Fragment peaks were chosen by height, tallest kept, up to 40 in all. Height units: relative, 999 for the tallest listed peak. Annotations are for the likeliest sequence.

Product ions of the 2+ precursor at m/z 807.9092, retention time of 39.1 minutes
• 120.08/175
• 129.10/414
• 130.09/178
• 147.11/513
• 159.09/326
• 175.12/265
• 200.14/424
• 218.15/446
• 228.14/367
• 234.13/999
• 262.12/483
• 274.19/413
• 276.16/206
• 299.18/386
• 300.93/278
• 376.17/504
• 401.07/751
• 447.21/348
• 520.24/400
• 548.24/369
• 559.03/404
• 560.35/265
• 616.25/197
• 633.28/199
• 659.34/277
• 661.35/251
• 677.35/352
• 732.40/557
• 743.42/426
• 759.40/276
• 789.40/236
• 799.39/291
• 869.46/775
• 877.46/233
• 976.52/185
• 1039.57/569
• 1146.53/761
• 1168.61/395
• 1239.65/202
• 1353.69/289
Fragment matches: [(147.11, "y1 +K"), (218.15, "y2 +A"), (560.35, "y5 +LTQ"), (732.40, "y7 +GD"), (869.46, "y8 +H"), (1039.57, "y10 +GI"), (1168.61, "y11 +E"), (1239.65, "y12 +A"), (1353.69, "y13 +N"), (677.35, "y13^2"), (262.12, "b2 +[+57.0215]-GF"), (376.17, "b3 +N"), (447.21, "b4 +A"), (633.28, "b6 +EG"), (129.10, "y1-18"), (130.09, "y1-17"), (200.14, "y2-18"), (616.25, "b6-17"), (234.13, "a2"), (799.39, "precursor-17^2"), (120.08, "imm(F)")]
Sequences that fit:
1) [+57.0215]-GFNAEGIHGDLTQAK [70%]
Observed mass: 1613.804 Da

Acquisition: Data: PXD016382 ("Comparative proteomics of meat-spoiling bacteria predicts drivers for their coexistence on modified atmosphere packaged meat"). Sample conditions: material: bacterial cells; medium: meat simulation medium; time: exponential growth phase. Digestion of the proteins employed trypsin. Tandem mass spectra were obtained on Q Exactive HF-X by means of HCD fragmentation.